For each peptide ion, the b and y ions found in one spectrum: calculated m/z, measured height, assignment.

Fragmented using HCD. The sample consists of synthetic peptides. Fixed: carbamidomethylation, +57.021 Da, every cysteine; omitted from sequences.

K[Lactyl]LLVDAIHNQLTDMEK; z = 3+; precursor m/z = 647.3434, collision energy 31
<peaks>
147.113 ... 0.57 = y1
276.155 ... 0.43 = y2
314.207 ... 1.00 = b2
407.196 ... 0.26 = y3
427.292 ... 0.66 = b3
481.787 ... 0.02 = b8++
522.223 ... 0.26 = y4
526.360 ... 0.02 = b4
558.261 ... 0.35 = y9++
614.803 ... 0.18 = y10++
623.271 ... 0.24 = y5
650.322 ... 0.20 = y11++
659.380 ... 0.04 = b11++
707.835 ... 0.45 = y12++
712.424 ... 0.04 = b6
736.355 ... 0.18 = y6
757.369 ... 0.45 = y13++
813.911 ... 0.71 = y14++
864.413 ... 0.24 = y7
870.453 ... 0.29 = y15++
978.456 ... 0.45 = y8
1115.515 ... 0.54 = y9
1228.599 ... 0.05 = y10
1414.663 ... 0.06 = y12
</peaks>

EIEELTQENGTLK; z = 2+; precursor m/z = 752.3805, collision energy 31
<peaks>
147.113 ... 0.34 = y1
243.134 ... 0.52 = b2
260.197 ... 0.05 = y2
361.245 ... 0.10 = y3
372.177 ... 0.40 = b3
395.209 ... 0.05 = y7++
418.266 ... 0.13 = y4
445.733 ... 0.06 = y8++
501.219 ... 0.29 = b4
502.275 ... 0.01 = y9++
532.309 ... 0.29 = y5
566.796 ... 0.01 = y10++
614.303 ... 0.09 = b5
631.317 ... 0.01 = y11++
661.352 ... 0.27 = y6
715.351 ... 0.18 = b6
789.410 ... 0.42 = y7
843.409 ... 0.02 = b7
890.458 ... 1.00 = y8
1003.542 ... 0.40 = y9
1132.584 ... 0.40 = y10
1261.627 ... 0.32 = y11
1374.711 ... 0.03 = y12
</peaks>

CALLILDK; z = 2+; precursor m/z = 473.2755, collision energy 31
<peaks>
147.113 ... 1.00 = y1
232.075 ... 0.39 = b2
262.140 ... 0.45 = y2
301.200 ... 0.02 = y5++
345.159 ... 0.35 = b3
375.224 ... 0.91 = y3
458.243 ... 0.06 = b4
488.308 ... 0.25 = y4
571.327 ... 0.08 = b5
601.392 ... 0.27 = y5
714.476 ... 0.32 = y6
785.513 ... 0.07 = y7
799.438 ... 0.07 = b7
</peaks>

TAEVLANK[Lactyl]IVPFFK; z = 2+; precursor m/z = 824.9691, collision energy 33
<peaks>
147.113 ... 0.07 = y1
173.092 ... 0.30 = b2
294.181 ... 0.24 = y2
302.135 ... 0.43 = b3
401.203 ... 0.13 = b4
441.250 ... 0.06 = y3
514.287 ... 0.04 = b5
538.302 ... 1.00 = y4
585.324 ... 0.02 = b6
637.371 ... 0.17 = y5
699.367 ... 0.01 = b7
750.455 ... 0.09 = y6
899.483 ... 0.07 = b8
950.571 ... 0.06 = y7
1012.567 ... 0.01 = b9
1064.614 ... 0.11 = y8
1111.636 ... 0.01 = b10
1135.651 ... 0.18 = y9
1248.735 ... 0.15 = y10
1347.803 ... 0.04 = y11
1476.846 ... 0.01 = y12
</peaks>

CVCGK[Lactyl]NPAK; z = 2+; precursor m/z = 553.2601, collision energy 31
<peaks>
147.113 ... 1.00 = y1
218.150 ... 0.17 = y2
315.203 ... 0.78 = y3
396.162 ... 0.03 = b6++
423.711 ... 0.04 = y7++
429.246 ... 0.40 = y4
473.245 ... 0.01 = y8++
629.362 ... 0.13 = y5
686.383 ... 0.79 = y6
791.317 ... 0.03 = b6
888.370 ... 0.02 = b7
</peaks>

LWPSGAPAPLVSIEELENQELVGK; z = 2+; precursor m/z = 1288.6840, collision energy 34
<peaks>
147.113 ... 0.24 = y1
204.134 ... 0.60 = y2
300.171 ... 0.56 = b2
303.203 ... 0.37 = y3
416.287 ... 0.26 = y4
545.329 ... 0.36 = y5
612.314 ... 0.35 = b6
787.431 ... 0.53 = y7
916.473 ... 0.22 = y8
1158.600 ... 0.22 = y10
1287.643 ... 0.66 = y11
1289.725 ... 1.00 = b13
1487.759 ... 0.64 = y13
1586.827 ... 0.26 = y14
1796.964 ... 0.29 = y16
1965.054 ... 0.36 = y18
</peaks>

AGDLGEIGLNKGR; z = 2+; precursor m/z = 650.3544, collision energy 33
<peaks>
129.066 ... 0.11 = b2
175.119 ... 0.55 = y1
244.093 ... 0.43 = b3
357.177 ... 1.00 = b4
543.241 ... 0.13 = b6
563.299 ... 0.13 = b12++
656.325 ... 0.13 = b7
713.346 ... 0.34 = b8
826.430 ... 0.16 = b9
940.473 ... 0.47 = b10
</peaks>